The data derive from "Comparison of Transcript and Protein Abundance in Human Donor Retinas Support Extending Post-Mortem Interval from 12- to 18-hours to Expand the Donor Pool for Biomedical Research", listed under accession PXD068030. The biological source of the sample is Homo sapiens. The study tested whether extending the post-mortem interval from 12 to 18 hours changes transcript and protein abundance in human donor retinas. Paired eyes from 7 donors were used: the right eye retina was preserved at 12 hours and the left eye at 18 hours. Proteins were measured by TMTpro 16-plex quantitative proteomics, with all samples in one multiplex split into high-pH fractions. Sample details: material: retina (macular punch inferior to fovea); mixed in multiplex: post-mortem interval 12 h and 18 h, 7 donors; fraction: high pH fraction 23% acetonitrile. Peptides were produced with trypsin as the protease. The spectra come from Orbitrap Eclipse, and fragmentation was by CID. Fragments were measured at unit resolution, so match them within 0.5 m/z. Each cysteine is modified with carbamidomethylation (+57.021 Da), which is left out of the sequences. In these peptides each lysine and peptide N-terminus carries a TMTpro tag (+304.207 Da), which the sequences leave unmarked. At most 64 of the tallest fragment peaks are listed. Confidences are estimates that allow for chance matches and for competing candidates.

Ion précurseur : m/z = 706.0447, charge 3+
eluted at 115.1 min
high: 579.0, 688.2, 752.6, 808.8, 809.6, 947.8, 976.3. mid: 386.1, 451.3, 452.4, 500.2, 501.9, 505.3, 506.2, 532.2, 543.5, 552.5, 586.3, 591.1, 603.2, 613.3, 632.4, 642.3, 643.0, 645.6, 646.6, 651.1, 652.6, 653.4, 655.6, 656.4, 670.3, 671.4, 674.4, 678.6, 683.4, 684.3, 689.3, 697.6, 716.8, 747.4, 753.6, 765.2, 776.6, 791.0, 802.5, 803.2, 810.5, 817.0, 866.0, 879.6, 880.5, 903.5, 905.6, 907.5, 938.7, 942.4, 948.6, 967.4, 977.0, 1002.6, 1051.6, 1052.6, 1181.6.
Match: TIDIGVVTAEEALNYGF
P(correct): 90%
PTMs: only the fixed ones; Calculated mass: 2115.1060 Da; Mass error: +2.9 ppm; Explained intensity: 47%; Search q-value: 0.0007; Source protein: NADH dehydrogenase [ubiquinone] iron-sulfur protein 2, mitochondrial (NDUFS2, O75306); Location: 272-288; Taxon: Homo sapiens; Neutral mass: 2115.112 Da; Termini: one end was not made by the enzyme; Residues the ladder does not order: T1-I4, G5-V6
Marked peaks: 386.1 is y3, 500.2 is y4, 613.3 is y5, 684.3 is y6, 942.4 is y8, 747.4 is b4, 903.5 is b6, 1002.6 is b7, 552.5 is b8++, 652.6 is b10++, 716.8 is b11++, 752.6 is b12++, 808.8 is b13++, 866.0 is b14++, 947.8 is b15++, 976.3 is b16++, 579.0 is b9-H2O++